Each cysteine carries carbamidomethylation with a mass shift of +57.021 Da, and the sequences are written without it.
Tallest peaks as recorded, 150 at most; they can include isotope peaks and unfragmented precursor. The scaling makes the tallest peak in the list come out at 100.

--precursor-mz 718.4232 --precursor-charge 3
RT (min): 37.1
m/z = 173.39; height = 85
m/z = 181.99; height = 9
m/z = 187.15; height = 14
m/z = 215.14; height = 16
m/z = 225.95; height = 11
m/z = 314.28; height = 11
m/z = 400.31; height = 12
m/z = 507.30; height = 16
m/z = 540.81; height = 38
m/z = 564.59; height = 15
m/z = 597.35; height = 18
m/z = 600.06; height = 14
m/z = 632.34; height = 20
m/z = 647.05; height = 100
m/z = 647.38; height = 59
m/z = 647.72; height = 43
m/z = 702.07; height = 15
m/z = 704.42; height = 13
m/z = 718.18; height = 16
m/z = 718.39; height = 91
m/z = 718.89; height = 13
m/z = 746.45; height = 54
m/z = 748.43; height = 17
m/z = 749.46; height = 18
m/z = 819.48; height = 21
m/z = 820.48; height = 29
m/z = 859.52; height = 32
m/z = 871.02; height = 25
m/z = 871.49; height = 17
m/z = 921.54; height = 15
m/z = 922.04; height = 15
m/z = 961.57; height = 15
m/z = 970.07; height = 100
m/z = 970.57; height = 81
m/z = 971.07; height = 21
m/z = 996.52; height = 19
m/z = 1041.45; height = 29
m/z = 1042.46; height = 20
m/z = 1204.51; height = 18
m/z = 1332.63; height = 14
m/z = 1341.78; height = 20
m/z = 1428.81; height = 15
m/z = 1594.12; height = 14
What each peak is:
ion	m/z
y8+	746.45
y9+ +L	859.52
y14+	1341.78
y15+ +S	1428.81
y18++ +AIK	871.02
y19++ +T	921.54
y20++ +P	970.07
y20+++	647.05
b2+ +IT	215.14
b14++	704.42
y20-NH3++	961.57
a2+	187.15
y20+++ isotope	647.38
y20+++ 2nd isotope	647.72
y19++ isotope	922.04
y20++ isotope	970.57
y20++ 2nd isotope	971.07
Peptide: ITPTAIKSPQSGLLTALVGSAK - probable
PTMs: none | Chemical formula: C96H169N25O30 | Monoisotopic mass: 2152.2467 Da | Bond coverage: 7 of 21 | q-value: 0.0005 | Order not fixed by the main ion series: I1-T2, A5-K7, P9-L13, T15-K22

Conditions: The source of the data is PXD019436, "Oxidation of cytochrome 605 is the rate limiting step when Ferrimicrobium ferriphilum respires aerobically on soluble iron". This sample is of Ferrimicrobium acidiphilum DSM 19497 origin. Experimental condition: run type: fraction series; strain: DSM 19497; material: cells; fraction: basic reverse phase fraction 06. The enzyme used for digestion was trypsin. The instrument in this experiment was Orbitrap Fusion; ions were fragmented by HCD.